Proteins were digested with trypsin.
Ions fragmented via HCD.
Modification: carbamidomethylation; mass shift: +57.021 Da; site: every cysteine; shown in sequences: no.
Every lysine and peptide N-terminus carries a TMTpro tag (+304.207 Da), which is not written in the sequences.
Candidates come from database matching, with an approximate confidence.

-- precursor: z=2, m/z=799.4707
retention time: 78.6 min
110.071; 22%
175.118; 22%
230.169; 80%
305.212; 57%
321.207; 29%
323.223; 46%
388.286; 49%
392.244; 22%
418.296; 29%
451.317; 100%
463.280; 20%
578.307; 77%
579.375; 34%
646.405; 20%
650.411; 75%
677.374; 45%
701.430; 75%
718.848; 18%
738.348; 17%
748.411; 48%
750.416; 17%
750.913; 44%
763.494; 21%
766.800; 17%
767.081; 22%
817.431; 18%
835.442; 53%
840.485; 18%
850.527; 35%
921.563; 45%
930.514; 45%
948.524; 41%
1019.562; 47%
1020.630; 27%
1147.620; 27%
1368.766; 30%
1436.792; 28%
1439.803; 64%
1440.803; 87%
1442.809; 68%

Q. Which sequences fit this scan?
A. {"SADVASIAQK": "almost certain"}

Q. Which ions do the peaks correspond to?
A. whole tag (305.212), b1 (392.244), y1 (451.317), b2 (463.280), b3 (578.307), y2 (579.375), y3 (650.411), b4 (677.374), b5 (748.411), y4 (763.494), b6-H2O (817.431), b6 (835.442), y5 (850.527), y6 (921.563), b7-H2O (930.514), b7 (948.524), b8 (1019.562), y7 (1020.630), b9 (1147.620)

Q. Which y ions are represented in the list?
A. y1, y2, y3, y4, y5, y6 and y7.

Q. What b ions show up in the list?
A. b1, b2, b3, b4, b5, b6, b7, b8 and b9.

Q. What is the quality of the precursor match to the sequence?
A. Taking 799.4739 as the calculated m/z, the error equals -4.0 ppm.

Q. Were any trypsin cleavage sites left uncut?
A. None were missed.